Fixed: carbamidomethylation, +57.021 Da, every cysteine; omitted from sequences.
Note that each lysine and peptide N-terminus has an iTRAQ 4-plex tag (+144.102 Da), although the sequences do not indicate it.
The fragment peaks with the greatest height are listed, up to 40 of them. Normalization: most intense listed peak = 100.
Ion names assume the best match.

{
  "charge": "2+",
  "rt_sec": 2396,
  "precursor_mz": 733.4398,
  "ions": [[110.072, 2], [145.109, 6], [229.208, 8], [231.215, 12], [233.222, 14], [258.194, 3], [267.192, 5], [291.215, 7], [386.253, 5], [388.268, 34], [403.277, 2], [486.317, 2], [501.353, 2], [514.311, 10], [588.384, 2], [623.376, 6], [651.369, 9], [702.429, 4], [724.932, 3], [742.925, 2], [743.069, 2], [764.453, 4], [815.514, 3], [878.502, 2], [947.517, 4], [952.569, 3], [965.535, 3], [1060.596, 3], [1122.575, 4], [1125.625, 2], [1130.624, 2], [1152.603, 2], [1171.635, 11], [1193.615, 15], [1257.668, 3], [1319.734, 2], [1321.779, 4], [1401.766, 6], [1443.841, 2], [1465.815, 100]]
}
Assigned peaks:
- y1+ +K, 291.215
- y2+ +P, 388.268
- y3+ +L, 501.353
- y4+ +S, 588.384
- y5+ +N, 702.429
- y6+ +L, 815.514
- y7+ +H, 952.569
- b1+ +L, 258.194
- b2+ +Q, 386.253
- b3+ +Q, 514.311
- b4+ +H, 651.369
- b5+ +L, 764.453
- b6+ +N, 878.502
- b7+ +S, 965.535
- b7-H2O+, 947.517
- b8-H2O+, 1060.596
- a3+, 486.317
- a4+, 623.376
- parent-NH3++, 724.932
- H immonium, 110.072
- intact tag, 145.109
ID: LQQHLNSLPK [99%]
Theoretical neutral mass: 1464.8656 Da | Precursor error: -0.4 ppm | Intensity explained: 37% | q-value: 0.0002

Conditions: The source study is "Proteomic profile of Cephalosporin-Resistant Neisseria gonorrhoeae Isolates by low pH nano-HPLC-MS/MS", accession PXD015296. Taxonomy: Neisseria gonorrhoeae. The sample: material: cells; medium: GC agar; time: 20 h growth; extract: whole-cell lysate, tryptic peptides; itraq channels: reference strain ATCC 49226 (114) and three cephalosporin-resistant clinical isolates (115, 116, 117). Digestion: trypsin. Measurements were performed with Q Exactive as the instrument.